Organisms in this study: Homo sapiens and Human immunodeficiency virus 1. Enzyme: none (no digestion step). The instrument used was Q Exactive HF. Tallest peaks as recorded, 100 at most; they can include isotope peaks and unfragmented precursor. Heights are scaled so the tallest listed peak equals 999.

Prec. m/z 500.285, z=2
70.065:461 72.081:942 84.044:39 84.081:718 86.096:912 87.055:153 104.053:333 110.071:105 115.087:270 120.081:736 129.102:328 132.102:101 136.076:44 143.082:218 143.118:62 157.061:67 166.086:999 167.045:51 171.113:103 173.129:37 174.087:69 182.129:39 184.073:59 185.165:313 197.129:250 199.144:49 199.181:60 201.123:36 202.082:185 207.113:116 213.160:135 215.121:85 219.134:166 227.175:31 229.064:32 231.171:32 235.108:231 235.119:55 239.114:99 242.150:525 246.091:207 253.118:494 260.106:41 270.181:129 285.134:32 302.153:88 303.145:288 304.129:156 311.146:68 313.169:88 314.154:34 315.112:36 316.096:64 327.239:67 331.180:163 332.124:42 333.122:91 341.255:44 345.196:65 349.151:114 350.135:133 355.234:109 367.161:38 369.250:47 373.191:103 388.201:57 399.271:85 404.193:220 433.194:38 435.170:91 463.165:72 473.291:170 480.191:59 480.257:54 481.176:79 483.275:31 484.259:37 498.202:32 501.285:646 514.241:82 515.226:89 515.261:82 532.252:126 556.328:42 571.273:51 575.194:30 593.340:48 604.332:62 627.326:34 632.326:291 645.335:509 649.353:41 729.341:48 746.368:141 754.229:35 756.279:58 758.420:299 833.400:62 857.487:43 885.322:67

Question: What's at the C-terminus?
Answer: Residue: phenylalanine (F).

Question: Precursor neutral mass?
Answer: Mass (neutral) 998.555 Da, computed as (m/z − 1.00728) × 2.

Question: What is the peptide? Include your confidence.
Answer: AAVIIQTHF
Match probability: 99%

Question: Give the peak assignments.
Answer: y1 = 166.086, y2 = 303.145, y3 = 404.193, y4 = 532.252, y5 = 645.335, y6 = 758.420, y7 = 857.487, b2 = 143.082, b3 = 242.150, b4 = 355.234, y2-18 = 285.134, y4-18 = 514.241, y4-17 = 515.226, y5-18 = 627.326, a2 = 115.087, a4 = 327.239, int(AV-28) = 143.118, int(AV) = 171.113, int(VI-28) = 185.165, int(II-28) = 199.181, int(VI) = 213.160, int(II) = 227.175, int(TH) = 239.114, int(IQTH) = 480.257, imm V = 72.081, imm Q-17 = 84.044, imm L/I = 86.096, imm H = 110.071, imm F = 120.081
Looks chimeric with: KAMGIMNSF (2+, m/z 499.74): y2 = 253.118, b3 = 331.180, y3 = 367.161, b4 = 388.201, y4 = 498.202, b5 = 501.285, b6 = 632.326, b7 = 746.368, b8 = 833.400